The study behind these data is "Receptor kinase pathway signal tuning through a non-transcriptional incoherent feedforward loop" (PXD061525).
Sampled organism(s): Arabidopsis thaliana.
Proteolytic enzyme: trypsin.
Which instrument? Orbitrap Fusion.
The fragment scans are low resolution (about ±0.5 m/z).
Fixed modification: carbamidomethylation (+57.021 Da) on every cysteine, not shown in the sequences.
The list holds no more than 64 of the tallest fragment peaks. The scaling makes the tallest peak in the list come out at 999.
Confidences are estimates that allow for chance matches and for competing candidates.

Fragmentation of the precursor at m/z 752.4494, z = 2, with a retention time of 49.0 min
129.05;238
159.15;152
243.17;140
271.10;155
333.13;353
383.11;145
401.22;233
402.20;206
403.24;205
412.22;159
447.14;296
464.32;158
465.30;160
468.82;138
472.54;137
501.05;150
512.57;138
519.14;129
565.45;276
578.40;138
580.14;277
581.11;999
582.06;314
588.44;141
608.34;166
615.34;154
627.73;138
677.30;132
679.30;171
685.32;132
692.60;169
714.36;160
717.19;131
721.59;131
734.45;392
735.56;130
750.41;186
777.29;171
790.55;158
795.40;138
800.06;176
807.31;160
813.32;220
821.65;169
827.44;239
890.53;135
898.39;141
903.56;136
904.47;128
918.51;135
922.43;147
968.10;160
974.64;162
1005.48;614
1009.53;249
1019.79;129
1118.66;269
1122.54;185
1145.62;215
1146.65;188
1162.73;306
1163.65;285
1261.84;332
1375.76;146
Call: KNVSTFLVQAGLVK
Probability: 99%
Next best: n/a
Chemical formula: C69H118N18O19
Calculated mass: 1502.8821 Da
Explained intensity: 25%
Neutral mass: 1502.884 Da
Assignments: 1261.84 y12 | 1162.73 y11 | 1163.65 y11 isotope | 827.44 y8 | 129.05 y1-H2O | 401.22 a4 | 1145.62 b11 | 1146.65 b11 isotope | 974.64 y9 | 714.36 y7 | 412.22 b4-NH3 | 790.55 b7 | 615.34 y6 | 1375.76 y13 | 243.17 b2 | 677.30 b6